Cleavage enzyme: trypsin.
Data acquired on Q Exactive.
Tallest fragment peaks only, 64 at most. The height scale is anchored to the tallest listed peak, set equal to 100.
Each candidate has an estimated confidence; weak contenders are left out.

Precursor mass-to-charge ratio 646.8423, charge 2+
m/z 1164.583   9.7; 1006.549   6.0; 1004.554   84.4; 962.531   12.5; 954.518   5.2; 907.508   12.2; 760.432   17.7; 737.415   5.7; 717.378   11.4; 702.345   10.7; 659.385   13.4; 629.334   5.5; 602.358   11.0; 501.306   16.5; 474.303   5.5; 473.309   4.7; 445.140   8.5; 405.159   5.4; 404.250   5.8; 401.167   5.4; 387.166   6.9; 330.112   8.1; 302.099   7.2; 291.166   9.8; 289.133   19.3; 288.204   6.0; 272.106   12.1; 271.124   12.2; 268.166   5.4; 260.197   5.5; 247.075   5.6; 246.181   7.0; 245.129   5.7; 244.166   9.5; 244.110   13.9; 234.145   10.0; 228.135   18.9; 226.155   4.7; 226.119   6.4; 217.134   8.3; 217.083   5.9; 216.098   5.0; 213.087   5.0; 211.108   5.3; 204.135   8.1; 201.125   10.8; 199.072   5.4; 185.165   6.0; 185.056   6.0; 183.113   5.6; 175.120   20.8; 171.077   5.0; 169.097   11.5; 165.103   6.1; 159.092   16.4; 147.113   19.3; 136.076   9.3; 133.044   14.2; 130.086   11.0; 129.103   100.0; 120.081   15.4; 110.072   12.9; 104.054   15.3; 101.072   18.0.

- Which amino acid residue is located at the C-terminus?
  It is arginine (R).

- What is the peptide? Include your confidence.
  KC(+57.02)PFTGQVSIR
Match confidence: confident

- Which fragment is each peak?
  101.072: imm(Q)
120.081: imm(F)
133.044: imm(C(cam))
175.120: y1
271.124: b2-H2O
272.106: b2-NH3
288.204: y2
289.133: b2
405.159: int C(+57.02)PF
474.303: y4
602.358: y5
659.385: y6
760.432: y7
907.508: y8
1004.554: y9
1164.583: y10

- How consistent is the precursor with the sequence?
  The m/z calculates to 646.8426, so the error is -0.5 ppm.

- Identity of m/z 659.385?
  That's y6 at m/z 659.385, in other words the last 6 residues (GQVSIR), charge 1+.